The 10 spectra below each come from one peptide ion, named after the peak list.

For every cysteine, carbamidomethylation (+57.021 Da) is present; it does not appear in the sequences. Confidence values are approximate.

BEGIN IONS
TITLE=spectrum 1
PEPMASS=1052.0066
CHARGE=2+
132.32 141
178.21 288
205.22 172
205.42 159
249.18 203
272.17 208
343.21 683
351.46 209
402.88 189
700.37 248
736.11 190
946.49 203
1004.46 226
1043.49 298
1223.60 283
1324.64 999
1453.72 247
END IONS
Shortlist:
1. TVTTM[+15.9949]TQTYNFVLEDAPR (prob. 0.90)
Modifications: oxidation on M5
Mass error: -0.2 ppm
Species: Trichoplusia ni
Stretches of unproven order: T1-Q7, Y9-N10, F11-D15, P17-R18
Annotation: 1324.64 y11, 343.21 y3, 1043.49 precursor-NH3 2+, 1223.60 y10, 272.17 y2, 946.49 y8

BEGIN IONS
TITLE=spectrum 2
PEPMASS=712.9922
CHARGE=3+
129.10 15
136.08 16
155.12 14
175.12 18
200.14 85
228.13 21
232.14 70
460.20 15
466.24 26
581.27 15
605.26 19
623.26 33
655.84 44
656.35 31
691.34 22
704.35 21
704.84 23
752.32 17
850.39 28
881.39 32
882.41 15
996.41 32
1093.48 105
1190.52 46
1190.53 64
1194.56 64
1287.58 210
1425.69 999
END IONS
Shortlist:
1. NIDTDKYPPPDNWDYQR (prob. 0.99)
Modifications: none
Mass error: -0.0 ppm
Species: Trichoplusia ni
Stretches of unproven order: N1-I2, D3-Y7, N12-W13, Y15-Q16
Annotation: 1287.58 y10, 1093.48 y8, 200.14 a2, 1190.52 y9, 881.39 y6, 996.41 y7, 850.39 b7, 466.24 y3, 228.13 b2, 175.12 y1, 136.08 imm(Y), 581.27 y4, 460.20 internal DTDK

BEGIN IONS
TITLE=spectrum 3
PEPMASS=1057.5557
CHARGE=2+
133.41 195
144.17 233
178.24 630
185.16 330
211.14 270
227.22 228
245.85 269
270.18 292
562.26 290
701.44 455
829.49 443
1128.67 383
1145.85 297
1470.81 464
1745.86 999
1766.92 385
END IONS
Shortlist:
1. LVGVDCGGNNSLVQLSNIVR (prob. 0.90)
Modifications: only the fixed ones
Mass error: +0.9 ppm
Species: Trichoplusia ni
Stretches of unproven order: L1-G3, D5-C6, G7-N10, S11-V13, L15-R20
Annotation: 1745.86 y16, 1470.81 y14, 701.44 y6, 829.49 y7, 1128.67 y10, 185.16 a2, 270.18 b3

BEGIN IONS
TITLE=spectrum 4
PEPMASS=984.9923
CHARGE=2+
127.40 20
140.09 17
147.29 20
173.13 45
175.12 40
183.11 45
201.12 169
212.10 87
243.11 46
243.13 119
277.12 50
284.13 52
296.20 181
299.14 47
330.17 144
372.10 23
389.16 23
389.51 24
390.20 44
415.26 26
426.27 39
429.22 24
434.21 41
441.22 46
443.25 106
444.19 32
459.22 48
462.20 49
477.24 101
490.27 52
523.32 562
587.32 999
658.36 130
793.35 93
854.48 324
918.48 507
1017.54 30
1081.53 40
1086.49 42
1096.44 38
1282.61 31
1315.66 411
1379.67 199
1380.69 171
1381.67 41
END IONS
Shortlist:
1. LSLEFPNSYPYAPPM[+15.9949]VK (prob. 0.99)
Modifications: oxidation on M15
Mass error: -0.1 ppm
Stretches of unproven order: L1-S2, L3-E4, N7-S8, P10-Y11, P14-K17
Annotation: 587.32 y5, 523.32 y5-CH4SO, 918.48 y8, 1315.66 y12-CH4SO, 854.48 y8-CH4SO, 1379.67 y12, 296.20 b3-H2O, 201.12 b2, 330.17 internal SLE, 658.36 y6, 243.13 internal LE, 443.25 b4, 477.24 internal SLEF, 212.10 internal PN, 490.27 y4, 277.12 internal EF, 462.20 internal PNSY, 299.14 internal PNS, 441.22 internal PPM[+15.9949]V, 173.13 a2, 183.11 b2-H2O, 390.20 internal LEF, 1081.53 y9, 1282.61 y11, 1017.54 y9-CH4SO, 415.26 a4

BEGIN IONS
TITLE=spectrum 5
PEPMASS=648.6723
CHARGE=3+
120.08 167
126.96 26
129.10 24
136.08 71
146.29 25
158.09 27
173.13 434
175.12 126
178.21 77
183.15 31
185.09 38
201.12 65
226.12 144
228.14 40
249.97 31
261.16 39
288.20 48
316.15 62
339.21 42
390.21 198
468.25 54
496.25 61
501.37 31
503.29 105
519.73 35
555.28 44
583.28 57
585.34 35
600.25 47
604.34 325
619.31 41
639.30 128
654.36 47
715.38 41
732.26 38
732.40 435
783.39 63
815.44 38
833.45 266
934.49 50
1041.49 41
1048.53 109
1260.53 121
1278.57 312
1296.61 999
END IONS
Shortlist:
1. SIDPQLELNTTQTLSQR (prob. 0.99)
Modifications: none
Mass error: -0.5 ppm
Species: Trichoplusia ni
Stretches of unproven order: S1-I2, P4-L6, S15-Q16
Annotation: 732.40 y6, 173.13 a2, 604.34 y5, 833.45 y7, 390.21 y3, 226.12 internal PQ, 175.12 y1, 1048.53 y9, 503.29 y4, 201.12 b2, 783.39 b7, 316.15 b3, 468.25 internal PQLE, 934.49 y8, 654.36 b6, 715.38 y6-NH3, 815.44 y7-H2O, 158.09 y1-NH3

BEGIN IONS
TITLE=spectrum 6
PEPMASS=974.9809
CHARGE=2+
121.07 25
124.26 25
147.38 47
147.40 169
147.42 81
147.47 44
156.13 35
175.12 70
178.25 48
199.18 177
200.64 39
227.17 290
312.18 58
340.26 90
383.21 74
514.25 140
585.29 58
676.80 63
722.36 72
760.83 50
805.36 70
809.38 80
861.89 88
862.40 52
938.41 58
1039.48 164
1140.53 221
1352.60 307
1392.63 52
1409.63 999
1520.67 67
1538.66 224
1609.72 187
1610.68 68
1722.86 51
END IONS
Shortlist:
1. LILAEGPDTTESHAMAHR (prob. 0.99)
Modifications: none
Mass error: -0.0 ppm
Species: Trichoplusia ni
Stretches of unproven order: P7-D8
Annotation: 1409.63 y13, 1352.60 y12, 227.17 b2, 1538.66 y14, 1140.53 y10, 1609.72 y15, 199.18 a2, 1039.48 y9, 514.25 y4, 340.26 b3, 861.89 y16 2+, 809.38 y7, 383.21 y3, 722.36 y6, 805.36 y15 2+, 175.12 y1, 1520.67 y14-H2O, 676.80 y12 2+, 312.18 y2, 938.41 y8, 585.29 y5, 760.83 y14-H2O 2+

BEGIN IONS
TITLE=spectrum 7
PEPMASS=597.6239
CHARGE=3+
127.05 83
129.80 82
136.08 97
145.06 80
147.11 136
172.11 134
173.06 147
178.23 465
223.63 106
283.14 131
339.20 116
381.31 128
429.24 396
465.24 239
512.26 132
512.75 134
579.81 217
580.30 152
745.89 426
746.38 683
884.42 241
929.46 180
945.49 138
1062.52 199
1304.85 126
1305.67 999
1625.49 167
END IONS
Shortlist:
1. GDQGQFGRPGYAGAPGQK (prob. 0.90)
Modifications: none
Mass error: +0.2 ppm
Species: Trichoplusia ni
Stretches of unproven order: G1-D2, G4-Q5, G7-R8, P9-A14, P15-Q17
Annotation: 1305.67 y13, 745.89 y15 2+, 429.24 y4, 579.81 y12 2+, 173.06 b2, 945.49 y10, 147.11 y1, 283.14 internal PGQ, 136.08 imm(Y), 145.06 a2

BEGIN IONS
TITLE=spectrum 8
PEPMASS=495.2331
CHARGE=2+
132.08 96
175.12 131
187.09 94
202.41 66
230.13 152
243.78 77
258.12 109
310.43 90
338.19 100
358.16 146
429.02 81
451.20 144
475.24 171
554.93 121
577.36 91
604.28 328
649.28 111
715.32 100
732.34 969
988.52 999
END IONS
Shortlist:
1. AWQEHYR (prob. 0.99)
Modifications: none
Mass error: +0.1 ppm
Stretches of unproven order: A1-W2, H5-Y6
Annotation: 732.34 y5, 604.28 y4, 475.24 y3, 230.13 a2, 358.16 y5-NH3 2+, 451.20 y6-NH3 2+, 175.12 y1, 258.12 b2

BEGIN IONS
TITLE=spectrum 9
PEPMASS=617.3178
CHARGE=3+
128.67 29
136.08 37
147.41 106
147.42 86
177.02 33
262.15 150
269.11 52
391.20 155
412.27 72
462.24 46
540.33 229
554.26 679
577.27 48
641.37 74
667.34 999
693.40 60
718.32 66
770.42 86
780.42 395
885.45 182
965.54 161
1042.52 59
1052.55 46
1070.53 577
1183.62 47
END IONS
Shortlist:
1. GRVVQTEDGQILYESR (prob. 0.99)
Modifications: none
Mass error: -0.8 ppm
Species: Trichoplusia ni
Stretches of unproven order: G1-V4, G9-Q10, S15-R16
Annotation: 667.34 y5, 554.26 y4, 1070.53 b10, 780.42 y6, 540.33 b5, 885.45 b8, 391.20 y3, 262.15 y2, 770.42 b7, 641.37 b6, 412.27 b4, 1183.62 b11, 136.08 imm(Y)

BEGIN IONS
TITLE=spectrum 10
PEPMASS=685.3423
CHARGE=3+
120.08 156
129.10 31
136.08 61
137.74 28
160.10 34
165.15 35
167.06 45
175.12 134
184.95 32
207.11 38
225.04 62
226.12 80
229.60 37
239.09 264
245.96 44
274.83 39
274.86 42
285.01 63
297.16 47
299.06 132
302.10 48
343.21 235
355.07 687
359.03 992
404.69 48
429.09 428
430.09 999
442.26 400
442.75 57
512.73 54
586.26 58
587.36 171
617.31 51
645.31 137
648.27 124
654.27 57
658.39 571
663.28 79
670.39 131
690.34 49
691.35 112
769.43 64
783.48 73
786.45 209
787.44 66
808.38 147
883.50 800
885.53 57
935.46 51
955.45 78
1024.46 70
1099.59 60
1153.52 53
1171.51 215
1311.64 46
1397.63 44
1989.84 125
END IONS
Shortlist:
1. IQEHHYFSEPQAAEIVR (prob. 0.99)
Modifications: none
Mass error: +1.6 ppm
Stretches of unproven order: I1-H5, S8-E9, A13-V16
Annotation: 883.50 y8, 658.39 y6, 442.26 y8 2+, 1171.51 b9, 786.45 y7, 587.36 y5, 120.08 imm(F), 808.38 b6, 645.31 b5, 175.12 y1, 955.45 b7, 1024.46 b8-H2O, 769.43 y7-NH3, 136.08 imm(Y), 1099.59 y10, 586.26 b9 2+, 512.73 b8-H2O 2+, 1153.52 b9-H2O, 404.69 b6 2+, 297.16 internal PQA

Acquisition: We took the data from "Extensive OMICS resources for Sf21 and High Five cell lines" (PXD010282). The study's record names Spodoptera frugiperda and Trichoplusia ni. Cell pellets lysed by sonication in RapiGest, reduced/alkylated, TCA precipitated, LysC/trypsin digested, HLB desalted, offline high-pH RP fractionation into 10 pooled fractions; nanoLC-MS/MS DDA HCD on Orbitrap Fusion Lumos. Cleaved with trypsin. Multiply charged fragments may be listed at their singly charged m/z, since the data were charge-deconvoluted.